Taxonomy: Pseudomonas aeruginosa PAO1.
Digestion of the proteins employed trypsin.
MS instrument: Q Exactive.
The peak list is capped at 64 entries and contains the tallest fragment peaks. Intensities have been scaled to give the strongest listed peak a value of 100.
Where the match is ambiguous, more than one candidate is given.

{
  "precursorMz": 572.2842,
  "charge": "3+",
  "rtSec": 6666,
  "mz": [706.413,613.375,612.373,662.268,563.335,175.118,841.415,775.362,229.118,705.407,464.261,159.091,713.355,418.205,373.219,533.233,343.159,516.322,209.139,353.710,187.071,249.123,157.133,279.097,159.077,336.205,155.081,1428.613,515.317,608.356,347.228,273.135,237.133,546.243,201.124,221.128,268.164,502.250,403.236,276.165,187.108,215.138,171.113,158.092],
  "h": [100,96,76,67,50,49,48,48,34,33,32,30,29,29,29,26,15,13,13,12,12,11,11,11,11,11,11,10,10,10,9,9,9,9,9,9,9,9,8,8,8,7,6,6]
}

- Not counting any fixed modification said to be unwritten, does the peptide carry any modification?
  None to report.

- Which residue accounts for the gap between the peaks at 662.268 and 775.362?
  Subtraction gives 113.094, which matches the residue mass of leucine or isoleucine (L/I) (113.084).

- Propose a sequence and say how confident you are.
  1) HVVQVYDVIEDNER	almost certain

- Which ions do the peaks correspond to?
  158.092	y1-NH3
175.118	y1
209.139	a2
237.133	b2
336.205	b3
418.205	y3
464.261	b4
533.233	y4
563.335	b5
662.268	y5
775.362	y6
841.415	b7
Likely co-fragmented peptide: LDNWPPASLK [z=2] - b2 229.118, b3 343.159, y3 347.228, y5 515.317, y6 612.373